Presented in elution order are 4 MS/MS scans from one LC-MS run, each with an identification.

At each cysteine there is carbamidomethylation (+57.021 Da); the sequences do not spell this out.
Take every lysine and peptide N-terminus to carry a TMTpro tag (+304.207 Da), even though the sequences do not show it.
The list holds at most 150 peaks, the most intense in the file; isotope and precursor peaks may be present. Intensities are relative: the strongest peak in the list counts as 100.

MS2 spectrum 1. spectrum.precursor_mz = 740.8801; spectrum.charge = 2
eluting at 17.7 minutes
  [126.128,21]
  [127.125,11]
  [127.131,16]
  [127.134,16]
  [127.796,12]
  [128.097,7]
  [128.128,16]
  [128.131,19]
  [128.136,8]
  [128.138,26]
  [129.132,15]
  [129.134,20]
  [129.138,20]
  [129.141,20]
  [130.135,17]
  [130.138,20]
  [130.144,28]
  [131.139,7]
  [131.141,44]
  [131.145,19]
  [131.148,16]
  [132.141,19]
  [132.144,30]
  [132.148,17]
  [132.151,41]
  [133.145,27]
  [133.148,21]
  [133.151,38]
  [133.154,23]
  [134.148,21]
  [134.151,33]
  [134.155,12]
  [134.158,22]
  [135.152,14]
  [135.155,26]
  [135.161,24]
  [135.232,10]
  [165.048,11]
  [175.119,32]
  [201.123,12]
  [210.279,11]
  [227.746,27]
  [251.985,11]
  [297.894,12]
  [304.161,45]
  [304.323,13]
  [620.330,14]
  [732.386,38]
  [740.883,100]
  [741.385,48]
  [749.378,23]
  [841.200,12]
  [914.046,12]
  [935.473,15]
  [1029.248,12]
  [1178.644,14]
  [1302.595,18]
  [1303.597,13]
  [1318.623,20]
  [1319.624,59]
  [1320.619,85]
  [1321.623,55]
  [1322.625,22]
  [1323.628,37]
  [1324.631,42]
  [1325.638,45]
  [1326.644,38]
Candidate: SGGNEVSIEER (85%)
Chemical formula: C54[13C]7H102N16[15N]2O24
Share of listed intensity explained: 63%
Bonds covered: 5 of 10
Precursor neutral mass: 1479.746 Da
Identified fragments: reporter at 126.128, reporter at 127.125, reporter at 127.131, reporter at 127.134, reporter at 128.128, reporter at 128.131, reporter at 128.136, reporter at 128.138, reporter at 129.132, reporter at 129.134, reporter at 129.138, reporter at 129.141, reporter at 130.135, reporter at 130.138, reporter at 130.144, reporter at 131.139, reporter at 131.141, reporter at 131.145, reporter at 131.148, reporter at 132.141, reporter at 132.144, reporter at 132.148, reporter at 132.151, reporter at 133.145, reporter at 133.148, reporter at 133.151, reporter at 133.154, reporter at 134.148, reporter at 134.151, reporter at 134.155, reporter at 134.158, reporter at 135.152, reporter at 135.155, reporter at 135.161, y(1) at 175.119, y(2) at 304.161, b(4) at 620.330, y(6) at 732.386, precursor^2 at 740.883, precursor^2+i at 741.385, b(5) at 749.378, b(7) at 935.473

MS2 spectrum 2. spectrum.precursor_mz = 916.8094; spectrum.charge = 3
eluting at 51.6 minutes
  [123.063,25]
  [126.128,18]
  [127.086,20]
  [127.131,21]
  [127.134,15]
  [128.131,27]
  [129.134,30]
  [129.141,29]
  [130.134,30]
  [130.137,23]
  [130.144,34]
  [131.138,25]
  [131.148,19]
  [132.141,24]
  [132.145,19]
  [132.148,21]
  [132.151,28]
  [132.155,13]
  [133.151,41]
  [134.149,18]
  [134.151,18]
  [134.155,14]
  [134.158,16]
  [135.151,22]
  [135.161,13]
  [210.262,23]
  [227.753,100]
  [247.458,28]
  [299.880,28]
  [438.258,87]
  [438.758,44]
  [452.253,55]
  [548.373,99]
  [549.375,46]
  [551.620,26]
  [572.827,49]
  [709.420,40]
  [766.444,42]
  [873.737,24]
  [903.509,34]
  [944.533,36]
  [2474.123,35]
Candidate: LYQGHLQEESGPPPESM(ox)PK (90%)
Chemical formula: C109[13C]14H192N26[15N]4O38S
Share of listed intensity explained: 68%
Bonds covered: 5 of 18
Precursor neutral mass: 2747.406 Da
Identified fragments: reporter at 126.128, reporter at 127.131, reporter at 127.134, reporter at 128.131, reporter at 129.134, reporter at 129.141, reporter at 130.134, reporter at 130.137, reporter at 130.144, reporter at 131.138, reporter at 131.148, reporter at 132.141, reporter at 132.145, reporter at 132.148, reporter at 132.151, reporter at 132.155, reporter at 133.151, reporter at 134.149, reporter at 134.151, reporter at 134.155, reporter at 134.158, reporter at 135.151, reporter at 135.161, b(5)^2 at 452.253, y(2) at 548.373, y(2)+i at 549.375, b(7)^2 at 572.827, b(3) at 709.420, b(4) at 766.444, b(5) at 903.509, y(6)-CH4SO at 944.533

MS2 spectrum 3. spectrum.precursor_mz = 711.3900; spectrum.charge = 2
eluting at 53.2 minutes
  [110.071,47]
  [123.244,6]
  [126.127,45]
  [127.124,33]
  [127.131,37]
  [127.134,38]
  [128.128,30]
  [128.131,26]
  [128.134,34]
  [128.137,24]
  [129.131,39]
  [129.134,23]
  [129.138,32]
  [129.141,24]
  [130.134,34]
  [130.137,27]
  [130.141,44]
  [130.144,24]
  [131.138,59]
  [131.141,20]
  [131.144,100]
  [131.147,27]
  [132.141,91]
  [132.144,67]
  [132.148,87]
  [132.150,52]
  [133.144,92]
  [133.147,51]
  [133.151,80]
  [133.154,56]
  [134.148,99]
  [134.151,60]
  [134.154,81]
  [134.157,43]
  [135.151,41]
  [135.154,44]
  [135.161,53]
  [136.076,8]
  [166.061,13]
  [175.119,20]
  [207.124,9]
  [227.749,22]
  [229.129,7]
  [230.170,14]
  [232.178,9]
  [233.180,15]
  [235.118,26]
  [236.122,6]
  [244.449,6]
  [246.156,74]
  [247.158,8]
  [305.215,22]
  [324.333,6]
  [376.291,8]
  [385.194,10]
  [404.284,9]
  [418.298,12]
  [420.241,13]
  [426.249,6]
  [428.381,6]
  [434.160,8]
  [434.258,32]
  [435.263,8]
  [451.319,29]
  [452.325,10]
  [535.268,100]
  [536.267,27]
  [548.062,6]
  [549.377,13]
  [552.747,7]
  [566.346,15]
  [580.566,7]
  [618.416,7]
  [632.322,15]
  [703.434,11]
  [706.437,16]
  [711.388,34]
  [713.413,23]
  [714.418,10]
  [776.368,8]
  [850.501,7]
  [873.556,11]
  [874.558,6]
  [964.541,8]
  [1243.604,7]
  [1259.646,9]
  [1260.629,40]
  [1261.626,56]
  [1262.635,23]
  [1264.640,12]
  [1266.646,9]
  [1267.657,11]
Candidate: EVLGFGGPDAR (99%)
Chemical formula: C57[13C]7H101N15[15N]2O19
Share of listed intensity explained: 73%
Bonds covered: 7 of 10
Precursor neutral mass: 1420.765 Da
Identified fragments: reporter at 126.127, reporter at 127.124, reporter at 127.131, reporter at 127.134, reporter at 128.128, reporter at 128.131, reporter at 128.134, reporter at 128.137, reporter at 129.131, reporter at 129.134, reporter at 129.138, reporter at 129.141, reporter at 130.134, reporter at 130.137, reporter at 130.141, reporter at 130.144, reporter at 131.138, reporter at 131.141, reporter at 131.144, reporter at 131.147, reporter at 132.141, reporter at 132.144, reporter at 132.148, reporter at 132.150, reporter at 133.144, reporter at 133.147, reporter at 133.151, reporter at 133.154, reporter at 134.148, reporter at 134.151, reporter at 134.154, reporter at 134.157, reporter at 135.151, reporter at 135.154, reporter at 135.161, y(1) at 175.119, y(2)-NH3 at 229.129, y(2) at 246.156, y(2)+i at 247.158, whole tag at 305.215, b(1) at 434.258, b(1)+i at 435.263, a(3) at 618.416, b(4) at 703.434, precursor^2 at 711.388, y(8) at 776.368, b(5) at 850.501, b(7) at 964.541

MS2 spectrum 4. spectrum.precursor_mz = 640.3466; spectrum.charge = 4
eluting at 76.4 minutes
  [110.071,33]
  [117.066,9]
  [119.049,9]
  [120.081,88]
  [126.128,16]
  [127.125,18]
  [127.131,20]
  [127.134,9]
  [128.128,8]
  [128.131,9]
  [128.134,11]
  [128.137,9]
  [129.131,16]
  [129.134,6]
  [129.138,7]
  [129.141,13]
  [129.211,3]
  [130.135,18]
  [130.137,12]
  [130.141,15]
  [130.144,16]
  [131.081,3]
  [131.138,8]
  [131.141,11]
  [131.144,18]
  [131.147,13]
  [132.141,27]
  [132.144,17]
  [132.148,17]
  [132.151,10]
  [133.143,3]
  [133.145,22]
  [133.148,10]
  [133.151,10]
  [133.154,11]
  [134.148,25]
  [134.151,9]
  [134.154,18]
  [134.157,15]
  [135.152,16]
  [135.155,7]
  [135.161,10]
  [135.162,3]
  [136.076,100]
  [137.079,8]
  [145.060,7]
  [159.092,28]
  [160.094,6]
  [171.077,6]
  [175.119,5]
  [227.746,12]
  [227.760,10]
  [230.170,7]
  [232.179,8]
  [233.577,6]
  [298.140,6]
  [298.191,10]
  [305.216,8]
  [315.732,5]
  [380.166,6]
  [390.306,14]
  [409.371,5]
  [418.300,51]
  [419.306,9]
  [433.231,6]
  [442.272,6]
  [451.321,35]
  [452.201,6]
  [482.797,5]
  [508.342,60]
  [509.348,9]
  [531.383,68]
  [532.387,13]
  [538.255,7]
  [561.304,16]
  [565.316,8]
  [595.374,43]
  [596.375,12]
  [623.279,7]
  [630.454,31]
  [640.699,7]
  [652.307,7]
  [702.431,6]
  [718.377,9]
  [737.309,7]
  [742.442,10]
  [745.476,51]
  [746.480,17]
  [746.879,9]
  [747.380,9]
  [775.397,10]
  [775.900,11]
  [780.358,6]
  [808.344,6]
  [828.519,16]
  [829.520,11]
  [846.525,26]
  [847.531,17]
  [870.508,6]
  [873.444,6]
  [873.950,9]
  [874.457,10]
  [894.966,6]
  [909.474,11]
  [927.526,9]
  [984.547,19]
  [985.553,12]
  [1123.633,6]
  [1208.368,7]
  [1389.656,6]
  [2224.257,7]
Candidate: IIVDTYGGWGAHGGGAFSGK (99%)
Chemical formula: C105[13C]14H178N26[15N]4O32
Share of listed intensity explained: 87%
Bonds covered: 17 of 19
Precursor neutral mass: 2557.357 Da
Identified fragments: imm. H at 110.071, int. SG-CO at 117.066, imm. F at 120.081, reporter at 126.128, reporter at 127.125, reporter at 127.131, reporter at 127.134, reporter at 128.128, reporter at 128.131, reporter at 128.134, reporter at 128.137, reporter at 129.131, reporter at 129.134, reporter at 129.138, reporter at 129.141, reporter at 130.135, reporter at 130.137, reporter at 130.141, reporter at 130.144, reporter at 131.138, reporter at 131.141, reporter at 131.144, reporter at 131.147, reporter at 132.141, reporter at 132.144, reporter at 132.148, reporter at 132.151, reporter at 133.143, reporter at 133.145, reporter at 133.148, reporter at 133.151, reporter at 133.154, reporter at 134.148, reporter at 134.151, reporter at 134.154, reporter at 134.157, reporter at 135.152, reporter at 135.155, reporter at 135.161, reporter at 135.162, imm. Y at 136.076, imm. Y+i at 137.079, int. SG at 145.060, imm. W at 159.092, imm. W+i at 160.094, y(3)^2 at 298.191, whole tag at 305.216, a(1) at 390.306, b(1) at 418.300, b(1)+i at 419.306, y(1) at 451.321, int. WGAH at 452.201, y(2) at 508.342, y(2)+i at 509.348, b(2) at 531.383, b(2)+i at 532.387, y(9)^2 at 561.304, y(3) at 595.374, y(3)+i at 596.375, b(3) at 630.454, y(12)^2 at 718.377, y(4) at 742.442, b(4) at 745.476, b(4)+i at 746.480, y(13)^2 at 746.879, y(13)^2+i at 747.380, y(14)^2 at 775.397, y(14)^2+i at 775.900, b(5)-H2O at 828.519, b(5)-H2O+i at 829.520, b(5) at 846.525, b(5)+i at 847.531, y(6) at 870.508, b(15)^2 at 873.444, b(15)^2+i at 873.950, b(15)^2+2i at 874.457, y(7) at 927.526, y(8) at 984.547, y(8)+i at 985.553, b(8) at 1123.633

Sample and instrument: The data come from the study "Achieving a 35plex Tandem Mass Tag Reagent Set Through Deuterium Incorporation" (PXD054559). Species sampled: Homo sapiens. The study extends TMTpro isobaric tagging to a 35-plex set by adding deuterium-containing reporter variants, normalising non-deuterated and deuterated channels as separate sub-plexes joined by a bridge channel. The approach was applied to compare protein expression between human cell lines and to a cysteine chemoproteomics experiment for compounds binding Pin1 cysteine-113. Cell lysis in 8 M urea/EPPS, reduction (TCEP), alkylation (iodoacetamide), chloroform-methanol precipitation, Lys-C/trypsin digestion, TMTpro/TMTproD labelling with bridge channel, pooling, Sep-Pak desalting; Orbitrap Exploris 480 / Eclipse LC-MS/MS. Sample details: material: cells. Enzyme: trypsin. Tandem mass spectra were obtained by HCD.